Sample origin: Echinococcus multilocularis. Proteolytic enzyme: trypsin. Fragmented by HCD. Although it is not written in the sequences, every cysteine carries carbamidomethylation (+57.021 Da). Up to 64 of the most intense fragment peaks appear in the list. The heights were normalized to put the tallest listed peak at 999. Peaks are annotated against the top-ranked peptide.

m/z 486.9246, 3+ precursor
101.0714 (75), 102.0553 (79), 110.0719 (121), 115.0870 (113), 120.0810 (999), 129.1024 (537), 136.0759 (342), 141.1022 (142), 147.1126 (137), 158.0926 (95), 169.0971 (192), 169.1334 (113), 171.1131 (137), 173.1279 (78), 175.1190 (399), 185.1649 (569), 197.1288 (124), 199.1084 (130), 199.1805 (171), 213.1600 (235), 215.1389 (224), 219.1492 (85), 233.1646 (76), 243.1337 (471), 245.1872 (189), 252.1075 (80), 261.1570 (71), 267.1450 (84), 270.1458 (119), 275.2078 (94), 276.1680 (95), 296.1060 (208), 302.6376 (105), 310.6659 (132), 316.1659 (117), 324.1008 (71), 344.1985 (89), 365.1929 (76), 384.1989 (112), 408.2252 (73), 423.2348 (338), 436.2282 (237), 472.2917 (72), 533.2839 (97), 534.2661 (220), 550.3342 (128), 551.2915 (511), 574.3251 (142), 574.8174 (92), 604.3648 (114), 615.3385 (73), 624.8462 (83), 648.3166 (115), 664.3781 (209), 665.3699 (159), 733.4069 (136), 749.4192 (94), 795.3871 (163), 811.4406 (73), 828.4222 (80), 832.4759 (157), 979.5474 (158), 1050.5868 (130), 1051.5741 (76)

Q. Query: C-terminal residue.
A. R, that is, arginine.

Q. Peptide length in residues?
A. Number of residues: 11.

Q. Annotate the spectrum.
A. 175.1190 (y1 +R), 276.1680 (y2 +T), 423.2348 (y3 +F), 551.2915 (y4 +Q), 664.3781 (y5 +L), 811.4406 (y6 +F), 324.1008 (b2 +CY), 648.3166 (b5 +KPV), 795.3871 (b6 +F), 158.0926 (y1-NH3), 533.2839 (y4-H2O), 534.2661 (y4-NH3), 267.1450 (y4-H2O²⁺), 296.1060 (a2), 344.1985 (int PVF), 472.2917 (int KPVF), 101.0714 (imm Q), 120.0810 (imm F), 136.0759 (imm Y)

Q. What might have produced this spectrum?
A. CYKPVFLQFTR
Chance of being right: 99%
Probably mixed in: LVTPAFVESELKK [z=3] - 147.1126 (y1), 213.1600 (b2), 275.2078 (y2), 604.3648 (y5), 733.4069 (y6), 832.4759 (y7), 979.5474 (y8), 1050.5868 (y9)